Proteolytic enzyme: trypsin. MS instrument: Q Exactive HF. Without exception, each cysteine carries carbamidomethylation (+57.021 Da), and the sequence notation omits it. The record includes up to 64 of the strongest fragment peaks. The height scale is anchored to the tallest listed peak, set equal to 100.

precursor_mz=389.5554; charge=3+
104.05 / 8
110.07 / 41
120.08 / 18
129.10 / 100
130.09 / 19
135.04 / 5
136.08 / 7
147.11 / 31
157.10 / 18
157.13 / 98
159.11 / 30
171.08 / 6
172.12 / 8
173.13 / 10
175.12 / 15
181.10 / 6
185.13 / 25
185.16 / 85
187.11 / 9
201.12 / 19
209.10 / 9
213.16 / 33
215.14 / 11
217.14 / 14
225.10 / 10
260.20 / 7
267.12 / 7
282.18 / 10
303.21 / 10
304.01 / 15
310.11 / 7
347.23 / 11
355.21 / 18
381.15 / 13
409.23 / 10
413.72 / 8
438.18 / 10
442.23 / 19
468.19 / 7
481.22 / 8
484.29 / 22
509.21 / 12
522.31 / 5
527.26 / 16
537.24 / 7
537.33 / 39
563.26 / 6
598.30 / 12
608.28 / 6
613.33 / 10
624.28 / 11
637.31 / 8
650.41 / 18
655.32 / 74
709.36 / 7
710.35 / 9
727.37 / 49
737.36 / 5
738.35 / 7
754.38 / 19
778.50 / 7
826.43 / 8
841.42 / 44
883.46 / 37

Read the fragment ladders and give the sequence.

A precursor at m/z 389.5554 with charge 3+ means a neutral mass of 1165.644 Da.

Starting from water plus a proton (19.018), the y series reads from the C-terminus:
y1 147.11: +128.09 = K
y2 260.20: +113.09 = L/I
y3 347.23: +87.03 = S
y4 484.29: +137.06 = H
y5 613.33: +129.04 = E
y6 727.37: +114.04 = N
y7 826.43: +99.06 = V
y8 883.46: +57.03 = G
Subtract the last y ion from the whole peptide (MH+): 283.19 = residues left unassigned

Result: <283.19>GVNEHSLK, incomplete where a mass is shown. L is written for L/I.

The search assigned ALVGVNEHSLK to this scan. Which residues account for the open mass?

ALV weighs 283.190, for the gap of 283.19.
Its calculated mass is 1165.646 Da, and the precursor gives 1165.644.

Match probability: 99%
Peak assignments: H immonium at 110.07; y_1-H2O at 129.10; y_1-NH3 at 130.09; y_1 at 147.11; a_2 at 157.13; b_2 at 185.13; y_2 at 260.20; y_3 at 347.23; NEH internal at 381.15; y_7^2+ at 413.72; y_8^2+ at 442.23; NEHS internal at 468.19; y_4 at 484.29; y_5 at 613.33; y_6-H2O at 709.36; y_6-NH3 at 710.35; y_6 at 727.37; y_7 at 826.43; y_8 at 883.46